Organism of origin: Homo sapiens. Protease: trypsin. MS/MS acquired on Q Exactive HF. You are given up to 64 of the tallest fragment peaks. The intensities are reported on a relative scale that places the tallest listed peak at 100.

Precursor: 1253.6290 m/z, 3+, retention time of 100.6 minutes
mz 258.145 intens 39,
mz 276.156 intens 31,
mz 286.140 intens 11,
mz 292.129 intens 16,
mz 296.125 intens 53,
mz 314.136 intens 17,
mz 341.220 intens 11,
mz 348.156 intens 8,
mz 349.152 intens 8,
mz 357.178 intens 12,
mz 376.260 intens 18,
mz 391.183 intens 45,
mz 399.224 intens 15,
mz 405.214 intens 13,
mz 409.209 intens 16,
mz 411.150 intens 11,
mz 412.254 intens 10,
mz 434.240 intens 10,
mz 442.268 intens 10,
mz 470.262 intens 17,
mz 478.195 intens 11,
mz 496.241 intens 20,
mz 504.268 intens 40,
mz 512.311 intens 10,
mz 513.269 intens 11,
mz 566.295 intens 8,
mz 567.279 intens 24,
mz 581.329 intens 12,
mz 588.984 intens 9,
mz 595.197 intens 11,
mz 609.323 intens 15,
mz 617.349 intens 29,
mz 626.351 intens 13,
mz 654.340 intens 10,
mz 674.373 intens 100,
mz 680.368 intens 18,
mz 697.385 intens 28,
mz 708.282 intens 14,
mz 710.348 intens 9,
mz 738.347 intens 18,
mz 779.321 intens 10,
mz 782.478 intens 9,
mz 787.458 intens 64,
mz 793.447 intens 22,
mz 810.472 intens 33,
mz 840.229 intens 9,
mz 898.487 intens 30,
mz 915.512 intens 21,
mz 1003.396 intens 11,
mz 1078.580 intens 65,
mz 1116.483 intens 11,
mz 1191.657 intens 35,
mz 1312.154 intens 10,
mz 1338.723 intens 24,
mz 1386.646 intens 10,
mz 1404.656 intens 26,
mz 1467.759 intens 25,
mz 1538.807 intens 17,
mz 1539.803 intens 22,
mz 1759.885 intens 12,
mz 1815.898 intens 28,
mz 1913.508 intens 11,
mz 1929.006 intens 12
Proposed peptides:
1) INLN[+0.9840]GIAIGDGYSDPESIIGGYAEFLYQIGLLDEK (prob. 85%)
2) IN[+0.9840]LNGIAIGDGYSDPESIIGGYAEFLYQIGLLDEK (prob. 5%)
Modified residues: deamidation on N4 | Calculated monoisotopic mass: 3757.8615 Da | Precursor error: +1.0 ppm | Backbone bonds with an ion: 20 of 34 | Protein: Probable serine carboxypeptidase CPVL (CPVL, Q9H3G5) | Position in protein: 228-262
Identified fragments (top candidate): 674.373 y6 | 1078.580 y9 | 787.458 y7 | 296.125 PES-H2O internal | 391.183 y3 | 504.268 y4 | 258.145 y2-H2O | 1191.657 y10 | 810.472 b8 | 276.156 y2 | 898.487 y8-NH3 | 617.349 y5 | 1815.898 y16 | 697.385 b7 | 1404.656 b14 | 1467.759 y12 | 1338.723 y11 | 1539.803 y13 M+1 | 793.447 b8-NH3 | 915.512 y8 | 496.241 b5-NH3 | 680.368 b7-NH3 | 314.136 PES internal | 1538.807 y13 | 292.129 YQ internal | 609.323 b6-NH3 | 399.224 LN[+0.9840]GI internal | 626.351 b6 | 405.214 LYQ internal | 1929.006 y17 | 357.178 N[+0.9840]GIA internal | 513.269 b5 | 341.220 b3 | 286.140 LN[+0.9840]G internal | 1386.646 b14-H2O | 412.254 QIGL internal | 782.478 a8 | 348.156 AEF internal | 349.152 GGYA internal